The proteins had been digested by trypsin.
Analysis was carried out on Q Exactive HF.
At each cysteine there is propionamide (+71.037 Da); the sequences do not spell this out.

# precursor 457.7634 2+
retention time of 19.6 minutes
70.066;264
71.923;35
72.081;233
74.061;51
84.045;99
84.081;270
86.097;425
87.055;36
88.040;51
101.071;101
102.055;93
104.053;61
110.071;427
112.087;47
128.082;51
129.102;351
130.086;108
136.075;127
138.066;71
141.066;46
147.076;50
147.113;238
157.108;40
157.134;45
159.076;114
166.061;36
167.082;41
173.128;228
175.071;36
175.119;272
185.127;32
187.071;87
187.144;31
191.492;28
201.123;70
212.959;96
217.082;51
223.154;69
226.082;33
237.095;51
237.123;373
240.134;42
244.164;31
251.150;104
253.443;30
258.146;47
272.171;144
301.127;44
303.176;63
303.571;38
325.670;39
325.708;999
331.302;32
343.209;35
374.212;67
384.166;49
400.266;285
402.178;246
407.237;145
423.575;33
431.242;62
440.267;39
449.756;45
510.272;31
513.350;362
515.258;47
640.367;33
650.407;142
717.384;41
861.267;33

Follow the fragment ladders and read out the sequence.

In neutral form, the 2+ precursor at m/z 457.7634 has a mass of 913.512 Da.

y ions, from the C-terminus, starting at water plus a proton (19.018):
y1 175.119: +156.101 = R
y2 272.171: +97.052 = P
y3 400.266: +128.095 = K
y4 513.350: +113.084 = L/I
y5 650.407: +137.057 = H
MH+ exceeds the last y ion by 264.11, corresponding to a mass that would fit T + Y

b-ion ladder, read starting at the N-terminus, from a single proton (1.007):
b? 402.178: +401.171 = a gap, left open
b? 515.258: +113.080 = L/I
Delta (MH+ - H2O - last b): 381.25 = a gap, left open

The steps fix [264.11 Da]HLKPR, where a mass stands for residues that they leave open. Each L may be isoleucine.

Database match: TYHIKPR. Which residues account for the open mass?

TY weighs 264.111, for the gap of 264.11.
The whole peptide comes to 913.513 Da, against 913.512 measured.

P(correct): 0.99
Peaks accounted for:
* 70.07 = immonium P
* 74.06 = a1
* 84.08 = immonium K-NH3
* 86.10 = immonium L/I
* 110.07 = immonium H
* 112.09 = immonium R-NH3
* 136.08 = immonium Y
* 157.11 = y1-H2O
* 175.12 = y1
* 223.15 = HI-CO internal
* 237.12 = a2
* 251.15 = HI internal
* 272.17 = y2
* 301.13 = YH internal
* 325.71 = y5²⁺
* 384.17 = b3-H2O
* 400.27 = y3
* 402.18 = b3
* 407.24 = y6²⁺
* 513.35 = y4
* 515.26 = b4
* 650.41 = y5